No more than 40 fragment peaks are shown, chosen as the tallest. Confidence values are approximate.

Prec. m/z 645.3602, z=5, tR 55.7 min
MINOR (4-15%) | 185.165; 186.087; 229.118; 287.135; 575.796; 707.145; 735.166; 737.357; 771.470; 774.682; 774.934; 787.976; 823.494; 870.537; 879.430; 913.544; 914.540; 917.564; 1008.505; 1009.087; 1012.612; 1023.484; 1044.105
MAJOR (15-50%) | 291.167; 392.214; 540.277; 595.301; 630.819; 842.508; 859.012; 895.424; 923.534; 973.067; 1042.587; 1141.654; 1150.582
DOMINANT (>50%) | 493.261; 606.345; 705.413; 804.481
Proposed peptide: GAGTIDASHAAAIAAVEAATKAKASAIVVITTSGK
Conf.: 0.90
Mods: none | Chemical formula: C139H240N40O47 | Error: +0.8 ppm | Explained intensity: 66% | Taxon: Drosophila melanogaster | Neutral mass: 3221.765 Da | Order not shown by the fragments: G1-G3, I5-A12, T20-A26, S33-K35
Fragment ions: y3 (291.167), y4 (392.214), y5 (493.261), y6 (606.345), y7 (705.413), y8 (804.481), y9 (917.564), y16(2+) (787.976), y17(2+) (823.494), y18(2+) (859.012), y19(2+) (923.534), y20(2+) (973.067), y22(2+) (1044.105), b3 (186.087), b4 (287.135), b12 (1023.484), b14-H2O(2+) (595.301), b15-H2O(2+) (630.819), internal ID (229.118)

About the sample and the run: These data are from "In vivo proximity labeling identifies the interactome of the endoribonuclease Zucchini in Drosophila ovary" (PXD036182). Taxon: Drosophila melanogaster. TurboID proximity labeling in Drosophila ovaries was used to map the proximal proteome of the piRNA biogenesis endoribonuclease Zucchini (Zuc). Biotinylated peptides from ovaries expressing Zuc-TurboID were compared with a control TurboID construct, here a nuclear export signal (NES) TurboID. Experimental condition: material: ovary; extract: streptavidin-enriched biotinylated peptides. The digestion used trypsin. MS/MS on Orbitrap Eclipse, fragmentation by HCD.